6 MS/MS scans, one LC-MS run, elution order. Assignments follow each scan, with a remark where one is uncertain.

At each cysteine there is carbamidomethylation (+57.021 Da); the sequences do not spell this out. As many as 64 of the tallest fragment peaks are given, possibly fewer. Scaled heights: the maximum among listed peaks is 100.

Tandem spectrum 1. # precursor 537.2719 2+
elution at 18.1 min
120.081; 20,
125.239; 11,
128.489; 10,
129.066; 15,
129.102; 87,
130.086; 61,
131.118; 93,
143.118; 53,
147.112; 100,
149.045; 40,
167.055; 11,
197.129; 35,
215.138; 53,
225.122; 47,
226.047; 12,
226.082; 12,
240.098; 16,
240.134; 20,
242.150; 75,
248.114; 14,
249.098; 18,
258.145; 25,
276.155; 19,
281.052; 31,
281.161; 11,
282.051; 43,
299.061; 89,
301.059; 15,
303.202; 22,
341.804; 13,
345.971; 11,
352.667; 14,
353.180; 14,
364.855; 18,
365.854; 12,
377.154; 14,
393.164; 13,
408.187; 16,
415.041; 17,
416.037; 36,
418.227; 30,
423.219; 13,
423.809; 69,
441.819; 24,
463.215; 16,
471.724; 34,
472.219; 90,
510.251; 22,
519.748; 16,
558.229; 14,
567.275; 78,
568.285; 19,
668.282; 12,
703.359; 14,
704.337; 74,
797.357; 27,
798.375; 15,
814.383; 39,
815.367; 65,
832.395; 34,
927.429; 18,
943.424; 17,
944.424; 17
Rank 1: none found

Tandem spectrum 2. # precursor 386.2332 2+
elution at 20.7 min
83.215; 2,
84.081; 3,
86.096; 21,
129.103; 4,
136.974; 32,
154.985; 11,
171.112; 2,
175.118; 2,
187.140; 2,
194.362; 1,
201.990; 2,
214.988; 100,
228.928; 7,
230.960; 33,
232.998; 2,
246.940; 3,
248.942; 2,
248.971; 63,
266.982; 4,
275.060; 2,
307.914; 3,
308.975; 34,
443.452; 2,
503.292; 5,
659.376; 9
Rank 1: unidentified

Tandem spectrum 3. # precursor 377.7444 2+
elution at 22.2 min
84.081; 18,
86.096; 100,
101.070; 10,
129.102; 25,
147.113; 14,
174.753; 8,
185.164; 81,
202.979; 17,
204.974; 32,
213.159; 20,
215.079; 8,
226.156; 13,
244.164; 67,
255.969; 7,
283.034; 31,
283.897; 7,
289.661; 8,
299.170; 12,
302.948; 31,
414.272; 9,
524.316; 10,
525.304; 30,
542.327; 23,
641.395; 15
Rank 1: none found

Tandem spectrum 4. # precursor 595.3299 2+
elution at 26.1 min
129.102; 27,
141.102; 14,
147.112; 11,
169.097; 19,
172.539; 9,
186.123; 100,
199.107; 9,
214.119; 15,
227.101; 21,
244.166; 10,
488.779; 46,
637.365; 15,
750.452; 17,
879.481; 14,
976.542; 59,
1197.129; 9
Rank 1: NVPEIFNTKK
Confidence in the match: 0.90
Runners-up: none
Mods: none; Intensity explained: 85%; Cleavages seen: 5 of 9; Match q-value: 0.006
Labelled peaks:
186.123  a_2
976.542  y_8
488.779  y_8++
129.102  y_1-H2O
227.101  int PE
750.452  y_6
637.365  y_5
214.119  b_2
879.481  y_7
147.112  y_1
199.107  int PE-CO

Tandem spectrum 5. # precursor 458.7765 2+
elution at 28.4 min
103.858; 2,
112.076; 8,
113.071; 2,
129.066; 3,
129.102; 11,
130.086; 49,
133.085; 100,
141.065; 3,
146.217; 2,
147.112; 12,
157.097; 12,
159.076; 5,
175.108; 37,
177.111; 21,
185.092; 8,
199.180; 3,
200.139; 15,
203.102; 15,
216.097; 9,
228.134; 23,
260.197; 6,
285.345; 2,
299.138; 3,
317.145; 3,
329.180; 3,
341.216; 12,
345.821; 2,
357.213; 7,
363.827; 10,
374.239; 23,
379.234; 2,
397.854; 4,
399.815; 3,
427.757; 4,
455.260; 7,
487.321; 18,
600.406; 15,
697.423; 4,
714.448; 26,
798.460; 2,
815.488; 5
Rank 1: TTNLINLK
Confidence in the match: 0.99
Runners-up: none
Mods: none; Intensity explained: 61%; Cleavages seen: 7 of 7; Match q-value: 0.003
Labelled peaks:
130.086  y_1-NH3
175.108  a_2
714.448  y_6
374.239  y_3
228.134  int NL
487.321  y_4
200.139  int NL-CO
600.406  y_5
203.102  b_2
147.112  y_1
341.216  int NLI
129.102  y_1-H2O
216.097  int TN
185.092  b_2-H2O
455.260  int NLIN
357.213  y_3-NH3
260.197  y_2
815.488  y_7
697.423  y_6-NH3
329.180  int TNL
317.145  b_3

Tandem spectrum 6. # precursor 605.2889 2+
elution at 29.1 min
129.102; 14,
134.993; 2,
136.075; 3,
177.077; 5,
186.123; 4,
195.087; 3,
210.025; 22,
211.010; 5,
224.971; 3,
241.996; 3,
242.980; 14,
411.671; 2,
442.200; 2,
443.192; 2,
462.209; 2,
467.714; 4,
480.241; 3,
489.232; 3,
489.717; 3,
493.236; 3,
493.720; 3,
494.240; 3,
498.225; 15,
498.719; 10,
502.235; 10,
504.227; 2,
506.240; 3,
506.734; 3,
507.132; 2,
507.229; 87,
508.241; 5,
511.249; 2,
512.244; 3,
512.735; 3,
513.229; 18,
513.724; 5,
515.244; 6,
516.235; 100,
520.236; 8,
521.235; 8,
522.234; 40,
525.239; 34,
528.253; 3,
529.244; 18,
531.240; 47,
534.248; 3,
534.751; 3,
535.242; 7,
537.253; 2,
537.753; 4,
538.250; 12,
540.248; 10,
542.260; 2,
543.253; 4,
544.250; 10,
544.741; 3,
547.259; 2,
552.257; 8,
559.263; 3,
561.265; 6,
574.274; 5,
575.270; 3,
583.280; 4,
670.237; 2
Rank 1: no confident match

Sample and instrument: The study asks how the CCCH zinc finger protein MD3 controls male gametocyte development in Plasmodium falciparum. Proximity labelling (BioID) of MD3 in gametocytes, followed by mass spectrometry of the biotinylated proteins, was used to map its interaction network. Experimental condition: organism: Plasmodium falciparum. Proteins were proteolysed with trypsin. Fragmentation was carried out by HCD.